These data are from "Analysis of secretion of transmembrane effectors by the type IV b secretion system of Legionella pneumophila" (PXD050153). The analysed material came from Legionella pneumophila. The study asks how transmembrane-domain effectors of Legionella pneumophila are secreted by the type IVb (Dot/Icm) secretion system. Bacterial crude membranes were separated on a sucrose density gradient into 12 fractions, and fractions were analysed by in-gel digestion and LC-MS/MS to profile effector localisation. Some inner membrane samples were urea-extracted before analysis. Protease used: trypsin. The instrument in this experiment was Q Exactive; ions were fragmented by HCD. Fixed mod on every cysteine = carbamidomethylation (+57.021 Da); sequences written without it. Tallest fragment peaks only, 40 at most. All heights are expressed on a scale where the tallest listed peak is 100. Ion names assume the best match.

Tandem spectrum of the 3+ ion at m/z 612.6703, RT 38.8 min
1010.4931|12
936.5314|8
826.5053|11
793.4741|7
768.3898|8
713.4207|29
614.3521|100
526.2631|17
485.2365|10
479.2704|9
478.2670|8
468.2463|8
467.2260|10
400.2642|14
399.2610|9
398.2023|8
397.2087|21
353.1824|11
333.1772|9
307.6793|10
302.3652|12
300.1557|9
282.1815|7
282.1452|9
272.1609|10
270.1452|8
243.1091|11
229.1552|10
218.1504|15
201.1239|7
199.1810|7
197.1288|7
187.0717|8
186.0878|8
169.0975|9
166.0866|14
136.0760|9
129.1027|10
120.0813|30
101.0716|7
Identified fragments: Q immonium = 101.0716; y1-H2O+ = 129.1027; PA internal = 169.0975; AN internal = 186.0878; b2+ = 187.0717; VP internal = 197.1288; y2-NH3+ = 201.1239; y2+ = 218.1504; NQ internal = 243.1091; a3+ = 272.1609; b3-H2O+ = 282.1452; PAL internal = 282.1815; b3+ = 300.1557; y6++ = 307.6793; y3+ = 333.1772; b4-H2O+ = 353.1824; PALD internal = 397.2087; NPSV internal = 398.2023; b5-H2O+ = 467.2260; PALDA internal = 468.2463; b5+ = 485.2365; PSVNQ internal = 526.2631; y6+ = 614.3521; y7+ = 713.4207; b8+ = 768.3898; y8+ = 826.5053; b10+ = 1010.4931
Best candidate: EGLANPSVNQLVPALDAK (confident, 99%)
PTMs: none; Elemental formula: C80H134N22O27; Calculated monoisotopic mass: 1834.9789 Da; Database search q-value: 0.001